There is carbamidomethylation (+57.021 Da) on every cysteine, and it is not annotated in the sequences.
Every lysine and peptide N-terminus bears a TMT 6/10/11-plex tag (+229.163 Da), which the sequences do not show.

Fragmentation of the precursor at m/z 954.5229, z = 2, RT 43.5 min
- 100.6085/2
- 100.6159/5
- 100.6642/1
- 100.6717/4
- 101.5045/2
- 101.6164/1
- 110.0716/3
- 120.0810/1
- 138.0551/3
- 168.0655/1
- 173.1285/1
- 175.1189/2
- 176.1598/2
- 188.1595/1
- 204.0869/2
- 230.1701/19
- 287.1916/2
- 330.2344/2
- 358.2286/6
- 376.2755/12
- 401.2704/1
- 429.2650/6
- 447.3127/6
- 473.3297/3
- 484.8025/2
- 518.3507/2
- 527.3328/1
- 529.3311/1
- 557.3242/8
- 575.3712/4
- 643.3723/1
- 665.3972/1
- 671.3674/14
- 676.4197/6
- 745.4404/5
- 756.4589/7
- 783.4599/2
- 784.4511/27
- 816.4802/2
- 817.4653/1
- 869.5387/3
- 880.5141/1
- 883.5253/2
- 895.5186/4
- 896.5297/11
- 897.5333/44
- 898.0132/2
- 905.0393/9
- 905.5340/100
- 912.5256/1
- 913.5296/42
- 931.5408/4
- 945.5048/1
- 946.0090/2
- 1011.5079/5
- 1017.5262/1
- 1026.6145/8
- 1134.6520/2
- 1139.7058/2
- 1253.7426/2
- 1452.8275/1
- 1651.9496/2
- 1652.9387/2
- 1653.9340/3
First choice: GAAQNIIPAS(ph)TGAAK, probability 0.99
PTMs: phosphorylation on S10; Chemical formula: C74[13C]8H141N20[15N]2O27P; Calculated mass: 1907.0283 Da; Measured neutral mass: 1907.031 Da
Annotated peaks:
  230.1701 whole tag
  287.1916 b1
  330.2344 a2
  358.2286 b2
  376.2755 y1
  401.2704 a3
  429.2650 b3
  447.3127 y2
  518.3507 y3
  529.3311 a4
  557.3242 b4
  575.3712 y4
  643.3723 a5
  671.3674 b5
  676.4197 y5
  745.4404 y6-H3PO4
  756.4589 a6
  784.4511 b6
  816.4802 y7-H3PO4
  869.5387 a7
  880.5141 b7-NH3
  897.5333 b7
  905.5340 precursor-H3PO4++
  913.5296 y8-H3PO4
  946.0090 precursor-NH3++
  1011.5079 y8
  1026.6145 y9-H3PO4
  1134.6520 b10-H3PO4
  1139.7058 y10-H3PO4
  1253.7426 y11-H3PO4
  1452.8275 y13-H3PO4

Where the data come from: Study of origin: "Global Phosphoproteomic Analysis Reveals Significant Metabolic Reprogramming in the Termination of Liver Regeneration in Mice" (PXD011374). This one is from Mus musculus. Experimental condition: material: liver; extract: phosphopeptides (IMAC enrichment). Proteolysis was carried out with trypsin. The fragmentation method was HCD, and the measurements were made on Q Exactive Plus.